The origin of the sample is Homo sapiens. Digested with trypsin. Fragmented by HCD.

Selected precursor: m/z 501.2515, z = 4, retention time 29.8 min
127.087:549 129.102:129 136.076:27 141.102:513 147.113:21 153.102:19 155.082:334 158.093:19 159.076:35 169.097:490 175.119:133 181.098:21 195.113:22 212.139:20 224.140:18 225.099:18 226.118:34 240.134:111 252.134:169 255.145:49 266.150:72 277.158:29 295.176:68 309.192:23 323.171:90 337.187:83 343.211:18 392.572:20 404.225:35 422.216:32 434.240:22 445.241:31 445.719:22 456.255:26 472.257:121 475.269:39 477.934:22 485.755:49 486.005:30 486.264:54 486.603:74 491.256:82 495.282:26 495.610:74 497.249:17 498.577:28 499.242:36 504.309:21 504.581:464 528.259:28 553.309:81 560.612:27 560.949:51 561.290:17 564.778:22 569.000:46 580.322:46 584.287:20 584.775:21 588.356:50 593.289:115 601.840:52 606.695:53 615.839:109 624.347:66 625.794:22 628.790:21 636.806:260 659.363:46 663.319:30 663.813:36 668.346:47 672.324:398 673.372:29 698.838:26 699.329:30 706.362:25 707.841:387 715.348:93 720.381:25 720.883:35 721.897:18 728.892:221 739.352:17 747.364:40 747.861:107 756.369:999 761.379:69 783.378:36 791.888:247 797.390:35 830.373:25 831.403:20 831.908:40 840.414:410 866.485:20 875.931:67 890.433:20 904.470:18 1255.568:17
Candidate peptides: {"GPPAPAPAASGAARN[Deamidated]SHSAASR": "99%"}
Mods: deamidation on N15 | Formula: C82H132N30O29 | Error: -0.4 ppm | Matched intensity: 75% | Bond coverage: 15 of 21 | Protein match: Membrane progestin receptor epsilon (PAQR9, Q6ZVX9) | Protein's organism: Homo sapiens | Measured neutral mass: 2000.977 Da | Residues whose order the peaks leave open: G1-P2, A12-R14, S16-H17, A19-S21
Peak assignments:
| m/z | ion |
|---|---|
| 127.087 | a2 |
| 141.102 | internal PA-CO |
| 155.082 | b2 |
| 158.093 | y1-NH3 |
| 159.076 | internal AS |
| 169.097 | internal PA |
| 175.119 | y1 |
| 195.113 | internal PP |
| 224.140 | a3 |
| 225.099 | internal SH |
| 240.134 | internal APA |
| 252.134 | b3 |
| 266.150 | internal PPA |
| 295.176 | a4 |
| 323.171 | b4 |
| 337.187 | internal PAPA |
| 404.225 | y4 |
| 434.240 | internal PPAPA |
| 491.256 | b6 |
| 504.581 | b17+++ |
| 528.259 | y17+++ |
| 560.612 | y18+++ |
| 560.949 | y18+++ isotope |
| 564.778 | y11++ |
| 584.287 | y19+++ |
| 584.775 | y12-NH3++ |
| 593.289 | y12++ |
| 636.806 | y13++ |
| 663.319 | y14-H2O++ |
| 663.813 | y14-NH3++ |
| 672.324 | y14++ |
| 698.838 | y15-H2O++ |
| 699.329 | y15-NH3++ |
| 707.841 | y15++ |
| 715.348 | y7 |
| 747.364 | b17-H2O++ |
| 747.861 | b17-NH3++ |
| 756.369 | b17++ |
| 783.378 | y17-NH3++ |
| 791.888 | y17++ |
| 830.373 | y8 |
| 831.403 | y18-H2O++ |
| 831.908 | y18-NH3++ |
| 840.414 | y18++ |
| 875.931 | y19++ |
| 1255.568 | y13-NH3 |